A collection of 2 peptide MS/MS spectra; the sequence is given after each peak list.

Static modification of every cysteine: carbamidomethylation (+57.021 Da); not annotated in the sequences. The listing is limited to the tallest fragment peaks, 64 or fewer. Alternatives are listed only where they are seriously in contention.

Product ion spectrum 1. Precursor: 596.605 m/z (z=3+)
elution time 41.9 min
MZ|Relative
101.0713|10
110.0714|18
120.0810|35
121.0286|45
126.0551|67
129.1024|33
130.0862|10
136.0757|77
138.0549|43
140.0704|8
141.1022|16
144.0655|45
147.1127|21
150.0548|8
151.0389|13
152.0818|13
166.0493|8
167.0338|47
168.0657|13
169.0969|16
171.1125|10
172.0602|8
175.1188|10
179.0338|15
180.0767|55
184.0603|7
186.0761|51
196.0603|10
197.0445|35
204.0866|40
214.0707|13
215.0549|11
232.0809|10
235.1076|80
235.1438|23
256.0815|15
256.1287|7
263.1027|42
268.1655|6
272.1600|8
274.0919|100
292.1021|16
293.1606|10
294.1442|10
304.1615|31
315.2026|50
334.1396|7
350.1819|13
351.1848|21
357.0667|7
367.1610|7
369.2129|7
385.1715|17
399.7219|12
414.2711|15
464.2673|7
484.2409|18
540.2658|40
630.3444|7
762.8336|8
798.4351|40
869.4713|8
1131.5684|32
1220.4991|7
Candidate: DFAPAS(O-HexNAc1Hex1NeuAc1)EVPAK, probable
Peak annotations: 120.0810 is imm F, 129.1024 is y1-H2O, 130.0862 is y1-NH3, 138.0549 is ox HexNAc fragment, 141.1022 is int AP-CO, 144.0655 is ox HexNAc fragment, 147.1127 is y1, 168.0657 is ox HexNAc-2H2O, 169.0969 is int AP, 186.0761 is ox HexNAc-H2O, 204.0866 is ox HexNAc, 235.1076 is a2, 256.1287 is int PAS, 263.1027 is b2, 268.1655 is int VPA, 272.1600 is y5 2+, 274.0919 is ox NeuAc-H2O, 292.1021 is ox NeuAc, 315.2026 is y3, 334.1396 is b3, 385.1715 is int PASE, 399.7219 is y8 2+, 414.2711 is y4, 484.2409 is int PASEV, 630.3444 is y6, 798.4351 is y8, 869.4713 is y9, 1131.5684 is Y0

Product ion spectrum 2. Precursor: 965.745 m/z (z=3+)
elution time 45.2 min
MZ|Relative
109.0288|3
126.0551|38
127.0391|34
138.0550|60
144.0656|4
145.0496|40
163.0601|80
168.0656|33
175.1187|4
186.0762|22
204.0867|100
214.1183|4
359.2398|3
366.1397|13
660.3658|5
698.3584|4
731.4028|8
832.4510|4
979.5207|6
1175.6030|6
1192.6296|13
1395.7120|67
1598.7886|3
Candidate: VN(HexNAc2Hex8)FTATAEALR, probable
Peak annotations: 138.0550 is ox HexNAc fragment, 144.0656 is ox HexNAc fragment, 168.0656 is ox HexNAc-2H2O, 175.1187 is y1, 186.0762 is ox HexNAc-H2O, 204.0867 is ox HexNAc, 214.1183 is b2, 359.2398 is y3, 366.1397 is ox HexHexNAc, 660.3658 is y6, 698.3584 is Y1 2+, 731.4028 is y7, 832.4510 is y8, 979.5207 is y9, 1192.6296 is Y0, 1395.7120 is Y1, 1598.7886 is Y2

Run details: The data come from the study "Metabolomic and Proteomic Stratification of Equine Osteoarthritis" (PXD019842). Sample: Equus caballus. Synovial fluid from horses with varying osteoarthritis severity was analysed by label-free proteomics, both native and after ProteoMiner depletion. The study aims to find protein markers that stratify osteoarthritis severity. Digestion protease: trypsin. The data come from Q Exactive.